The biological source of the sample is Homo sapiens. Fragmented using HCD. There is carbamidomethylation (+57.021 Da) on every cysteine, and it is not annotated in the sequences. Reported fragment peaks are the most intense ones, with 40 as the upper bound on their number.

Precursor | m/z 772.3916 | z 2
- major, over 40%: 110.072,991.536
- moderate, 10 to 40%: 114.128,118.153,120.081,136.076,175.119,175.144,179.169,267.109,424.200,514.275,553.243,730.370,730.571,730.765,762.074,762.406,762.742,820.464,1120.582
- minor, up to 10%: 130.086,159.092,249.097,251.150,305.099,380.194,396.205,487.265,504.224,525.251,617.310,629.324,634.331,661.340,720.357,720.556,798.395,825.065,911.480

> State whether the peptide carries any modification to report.
Yes, the peptide carries acetylation on the N-terminus.

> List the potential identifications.
[Acetyl]-MLHEPFLFGPASR (confidence 99%)

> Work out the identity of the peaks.
175.119 [y1], 487.265 [y5], 634.331 [y6], 991.536 [y9], 1120.582 [y10], 629.324 [y11++], 424.200 [b3], 553.243 [b4], 617.310 [y6-NH3], 396.205 [a3], 525.251 [a4], 249.097 [HE-H2O internal], 251.150 [LH internal], 267.109 [HE internal], 380.194 [LHE internal], 110.072 [Imm-H], 120.081 [Imm-F]

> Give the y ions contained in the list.
y1, y5, y6, y9, y10 and y11.

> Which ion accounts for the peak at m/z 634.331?
Ion y6 is the peak at m/z 634.331: the last 6 residues (FGPASR), charge 1+.

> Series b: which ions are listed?
b3 and b4.